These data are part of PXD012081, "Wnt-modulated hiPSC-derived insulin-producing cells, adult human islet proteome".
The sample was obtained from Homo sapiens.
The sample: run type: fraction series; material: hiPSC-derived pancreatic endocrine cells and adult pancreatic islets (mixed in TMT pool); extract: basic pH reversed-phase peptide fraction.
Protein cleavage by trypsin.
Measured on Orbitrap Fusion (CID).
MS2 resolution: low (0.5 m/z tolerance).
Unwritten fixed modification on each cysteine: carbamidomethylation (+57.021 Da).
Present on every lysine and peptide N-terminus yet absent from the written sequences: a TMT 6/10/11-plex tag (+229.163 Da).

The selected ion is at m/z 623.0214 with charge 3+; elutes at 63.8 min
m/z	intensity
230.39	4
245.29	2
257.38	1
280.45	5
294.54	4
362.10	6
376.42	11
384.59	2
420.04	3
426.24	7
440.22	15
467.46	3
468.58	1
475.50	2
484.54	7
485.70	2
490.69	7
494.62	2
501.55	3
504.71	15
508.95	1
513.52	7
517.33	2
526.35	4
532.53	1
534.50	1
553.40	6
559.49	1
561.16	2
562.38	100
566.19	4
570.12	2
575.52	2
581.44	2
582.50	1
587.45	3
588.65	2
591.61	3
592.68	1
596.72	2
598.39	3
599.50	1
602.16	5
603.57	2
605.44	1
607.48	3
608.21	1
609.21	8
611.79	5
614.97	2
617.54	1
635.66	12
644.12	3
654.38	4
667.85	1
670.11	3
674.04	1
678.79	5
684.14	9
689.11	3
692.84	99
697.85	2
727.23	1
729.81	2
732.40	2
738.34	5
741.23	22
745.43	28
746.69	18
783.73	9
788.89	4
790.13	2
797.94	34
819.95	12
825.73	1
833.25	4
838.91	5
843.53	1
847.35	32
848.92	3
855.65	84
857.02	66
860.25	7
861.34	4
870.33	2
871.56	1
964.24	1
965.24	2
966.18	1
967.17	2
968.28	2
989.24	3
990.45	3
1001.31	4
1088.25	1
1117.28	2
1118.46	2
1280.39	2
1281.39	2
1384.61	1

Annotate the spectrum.
m/z 598.39: y5
m/z 745.43: y6
m/z 587.45: b1
m/z 440.22: b3++
m/z 504.71: b4++
m/z 635.66: b6++
m/z 692.84: b7++
m/z 741.23: b8++
m/z 797.94: b9++
m/z 847.35: b10++
m/z 599.50: y5 M+1

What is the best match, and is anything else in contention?
KYQEDFNPLVR
Estimated confidence: 99%

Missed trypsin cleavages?
1 skipped, after K1.

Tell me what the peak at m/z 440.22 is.
m/z 440.22 is due to b3++, that is, the first 3 residues (KYQ), charge 2+.

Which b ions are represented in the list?
b1, b3, b4, b6, b7, b8, b9 and b10.

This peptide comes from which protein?
Queuine tRNA-ribosyltransferase accessory subunit 2 (QTRT2, Q9H974), residues 339 to 349.